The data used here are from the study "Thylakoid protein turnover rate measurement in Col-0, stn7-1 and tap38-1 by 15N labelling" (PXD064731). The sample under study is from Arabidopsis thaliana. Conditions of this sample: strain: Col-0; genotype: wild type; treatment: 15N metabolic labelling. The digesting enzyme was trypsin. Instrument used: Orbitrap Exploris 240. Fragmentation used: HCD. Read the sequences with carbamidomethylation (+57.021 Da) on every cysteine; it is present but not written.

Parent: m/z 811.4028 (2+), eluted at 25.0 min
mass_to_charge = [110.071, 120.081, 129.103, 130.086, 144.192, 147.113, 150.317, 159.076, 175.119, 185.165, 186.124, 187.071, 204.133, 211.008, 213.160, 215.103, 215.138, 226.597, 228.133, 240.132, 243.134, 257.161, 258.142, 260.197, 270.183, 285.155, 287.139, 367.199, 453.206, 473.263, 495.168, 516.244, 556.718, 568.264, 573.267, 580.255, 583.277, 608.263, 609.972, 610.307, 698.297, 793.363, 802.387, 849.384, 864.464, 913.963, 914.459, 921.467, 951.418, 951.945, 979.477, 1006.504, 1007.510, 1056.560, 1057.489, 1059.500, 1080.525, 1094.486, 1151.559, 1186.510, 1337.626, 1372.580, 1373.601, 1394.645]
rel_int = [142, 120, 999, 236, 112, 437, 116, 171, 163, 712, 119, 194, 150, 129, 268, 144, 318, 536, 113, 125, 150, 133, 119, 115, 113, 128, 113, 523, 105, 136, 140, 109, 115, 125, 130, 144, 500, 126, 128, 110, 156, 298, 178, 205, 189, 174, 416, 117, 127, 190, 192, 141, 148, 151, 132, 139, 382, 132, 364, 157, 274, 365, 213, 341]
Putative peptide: GAVGGEATDSSTETVIK, probability 99%
Modified residues: none
Monoisotopic mass: 1620.7843 Da
Intensity explained: 30%
Cleavages seen: 8 of 16
Specificity: one end was not made by the enzyme
Annotated peaks:
- 129.10: y(1)-H2O
- 130.09: y(1)-NH3
- 147.11: y(1)
- 228.13: b(3)
- 257.16: a(4)
- 260.20: y(2)
- 285.16: b(4)
- 453.21: b(6)-H2O
- 802.39: prec-H2O(2+)
- 864.46: y(8)
- 979.48: y(9)
- 1080.53: y(10)
- 1151.56: y(11)
- 1337.63: y(13)
- 1394.65: y(14)